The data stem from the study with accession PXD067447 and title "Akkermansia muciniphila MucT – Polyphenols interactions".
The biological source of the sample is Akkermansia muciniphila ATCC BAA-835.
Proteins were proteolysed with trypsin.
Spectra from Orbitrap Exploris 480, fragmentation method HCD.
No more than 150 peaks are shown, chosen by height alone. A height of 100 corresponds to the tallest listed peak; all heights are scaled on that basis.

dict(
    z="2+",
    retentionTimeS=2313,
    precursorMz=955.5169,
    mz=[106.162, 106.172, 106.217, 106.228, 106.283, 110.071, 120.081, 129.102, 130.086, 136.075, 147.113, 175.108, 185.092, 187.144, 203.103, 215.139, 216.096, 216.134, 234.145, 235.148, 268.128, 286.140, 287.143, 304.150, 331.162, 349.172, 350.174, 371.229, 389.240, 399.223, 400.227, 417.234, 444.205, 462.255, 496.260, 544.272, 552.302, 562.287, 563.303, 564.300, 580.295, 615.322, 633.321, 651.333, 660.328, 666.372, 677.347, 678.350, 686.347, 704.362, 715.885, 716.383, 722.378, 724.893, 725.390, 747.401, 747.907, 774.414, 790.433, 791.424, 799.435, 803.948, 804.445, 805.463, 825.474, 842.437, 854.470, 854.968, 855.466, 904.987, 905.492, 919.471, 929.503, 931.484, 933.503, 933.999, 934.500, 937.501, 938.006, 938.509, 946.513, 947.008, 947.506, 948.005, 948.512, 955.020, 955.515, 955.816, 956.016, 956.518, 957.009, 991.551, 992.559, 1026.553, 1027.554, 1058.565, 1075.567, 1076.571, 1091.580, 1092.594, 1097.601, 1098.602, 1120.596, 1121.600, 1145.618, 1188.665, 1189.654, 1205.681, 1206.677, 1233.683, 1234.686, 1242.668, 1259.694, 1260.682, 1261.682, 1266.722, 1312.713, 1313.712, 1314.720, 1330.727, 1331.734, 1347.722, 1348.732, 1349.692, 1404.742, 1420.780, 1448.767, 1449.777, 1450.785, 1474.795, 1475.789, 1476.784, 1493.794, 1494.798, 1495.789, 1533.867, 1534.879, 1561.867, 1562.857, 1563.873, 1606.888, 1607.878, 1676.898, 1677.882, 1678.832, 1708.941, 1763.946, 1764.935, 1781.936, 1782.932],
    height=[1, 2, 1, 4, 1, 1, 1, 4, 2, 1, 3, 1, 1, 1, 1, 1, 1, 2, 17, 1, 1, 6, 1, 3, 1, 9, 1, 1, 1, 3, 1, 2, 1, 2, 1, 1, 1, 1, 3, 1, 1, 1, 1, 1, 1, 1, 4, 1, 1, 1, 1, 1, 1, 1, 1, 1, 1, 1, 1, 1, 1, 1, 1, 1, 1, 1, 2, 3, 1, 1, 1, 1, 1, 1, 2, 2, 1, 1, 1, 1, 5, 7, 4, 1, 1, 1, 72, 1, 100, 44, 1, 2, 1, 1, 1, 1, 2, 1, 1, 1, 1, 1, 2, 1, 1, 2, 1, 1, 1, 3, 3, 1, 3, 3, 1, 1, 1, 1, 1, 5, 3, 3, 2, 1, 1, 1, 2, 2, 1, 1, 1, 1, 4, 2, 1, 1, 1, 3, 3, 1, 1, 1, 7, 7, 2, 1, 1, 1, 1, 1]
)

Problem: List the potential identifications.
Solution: TTTLYAALREINTIDSK
Estimated confidence: very strong
Lower-ranked matches: none

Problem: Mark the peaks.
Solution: y1 at 147.113, y2 at 234.145, y3 at 349.172, y4 at 462.255, y5 at 563.303, y6 at 677.347, y7 at 790.433, y8 at 919.471, y9 at 1075.567, y10 at 1188.665, y11 at 1259.694, y12 at 1330.727, y13 at 1493.794, y13^2+ at 747.401, y14 at 1606.888, y14^2+ at 803.948, y15^2+ at 854.470, y16^2+ at 904.987, b2 at 203.103, b3 at 304.150, b4 at 417.234, b5 at 580.295, b6 at 651.333, b7 at 722.378, b9 at 991.551, b10 at 1120.596, b11 at 1233.683, b12 at 1347.722, b13 at 1448.767, b13^2+ at 724.893, b14 at 1561.867, b15 at 1676.898, b16 at 1763.946, y1-H2O at 129.102, y1-NH3 at 130.086, y2-H2O at 216.134, y3-H2O at 331.162, y6-NH3 at 660.328, y9-NH3 at 1058.565, y11-NH3 at 1242.668, y12-H2O at 1312.713, y12-NH3 at 1313.712, y13-H2O at 1475.789, y13-NH3 at 1476.784, b2-H2O at 185.092, b3-H2O at 286.140, b4-H2O at 399.223, b5-H2O at 562.287, b6-H2O at 633.321, b7-H2O at 704.362, b13-H2O^2+ at 715.885, b13-NH3^2+ at 716.383, a2 at 175.108, a4 at 389.240, a5 at 552.302, a11 at 1205.681, a13 at 1420.780, a14 at 1533.867, prec-H2O^2+ at 946.513, prec-NH3^2+ at 947.008, prec^2+ at 955.515, internal TL-CO at 187.144, internal TL at 215.139, internal NT at 216.096, Y immonium at 136.075, y2 M+1 at 235.148, b3-H2O M+1 at 287.143, y3 M+1 at 350.174, b4-H2O M+1 at 400.227, y6 M+1 at 678.350, b13^2+ M+1 at 725.390, y13^2+ M+1 at 747.907, y14^2+ M+1 at 804.445, y15^2+ M+1 at 854.968, y15^2+ M+2 at 855.466, y16^2+ M+1 at 905.492, prec-NH3^2+ M+1 at 947.506, prec-NH3^2+ M+2 at 948.005, prec-NH3^2+ M+3 at 948.512, prec^2+ M+1 at 956.016, prec^2+ M+2 at 956.518, b9 M+1 at 992.559, y9 M+1 at 1076.571, b10 M+1 at 1121.600, a11 M+1 at 1206.677, b11 M+1 at 1234.686, y12-NH3 M+1 at 1314.720, y12 M+1 at 1331.734, b12 M+1 at 1348.732, b13 M+1 at 1449.777, b13 M+2 at 1450.785, y13 M+1 at 1494.798, y13 M+2 at 1495.789, a14 M+1 at 1534.879, b14 M+1 at 1562.857, b14 M+2 at 1563.873, y14 M+1 at 1607.878, b16 M+1 at 1764.935

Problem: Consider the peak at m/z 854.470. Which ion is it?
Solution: Identity of m/z 854.470: y15^2+ - the last 15 residues (TLYAALREINTIDSK), charge 2+.

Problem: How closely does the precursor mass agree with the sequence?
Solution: Theoretical m/z 955.5151; mass error +1.9 ppm.